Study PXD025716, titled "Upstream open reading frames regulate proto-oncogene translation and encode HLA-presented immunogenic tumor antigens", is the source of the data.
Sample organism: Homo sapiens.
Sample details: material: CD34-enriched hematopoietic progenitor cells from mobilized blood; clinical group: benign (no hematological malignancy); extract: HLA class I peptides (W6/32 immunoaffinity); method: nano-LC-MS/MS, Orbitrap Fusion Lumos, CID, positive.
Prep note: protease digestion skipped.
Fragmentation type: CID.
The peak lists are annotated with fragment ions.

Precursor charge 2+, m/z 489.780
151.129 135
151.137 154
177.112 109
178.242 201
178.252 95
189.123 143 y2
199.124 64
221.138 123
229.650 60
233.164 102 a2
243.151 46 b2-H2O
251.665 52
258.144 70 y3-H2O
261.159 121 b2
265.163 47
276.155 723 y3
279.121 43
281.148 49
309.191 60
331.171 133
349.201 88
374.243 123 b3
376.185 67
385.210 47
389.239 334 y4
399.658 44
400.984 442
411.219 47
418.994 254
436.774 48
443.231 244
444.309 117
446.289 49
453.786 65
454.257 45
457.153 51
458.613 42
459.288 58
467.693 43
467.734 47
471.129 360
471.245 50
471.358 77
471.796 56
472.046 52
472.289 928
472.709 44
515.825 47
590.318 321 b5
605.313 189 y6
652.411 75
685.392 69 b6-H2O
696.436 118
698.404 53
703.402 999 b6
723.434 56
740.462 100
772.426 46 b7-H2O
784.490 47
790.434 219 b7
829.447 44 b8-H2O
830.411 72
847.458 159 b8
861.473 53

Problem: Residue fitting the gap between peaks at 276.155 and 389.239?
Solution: A gap of 113.084 fits leucine or isoleucine (L/I), residue mass 113.084.

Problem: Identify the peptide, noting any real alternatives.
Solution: FLLDTISGL
Assignment confidence: firm, 99%

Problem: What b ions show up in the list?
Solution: b2, b3, b5, b6, b7 and b8.

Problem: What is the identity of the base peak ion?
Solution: Identity of m/z 703.402: b6 - the first 6 residues (FLLDTI), charge 1+.

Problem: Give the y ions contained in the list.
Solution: y2, y3, y4 and y6.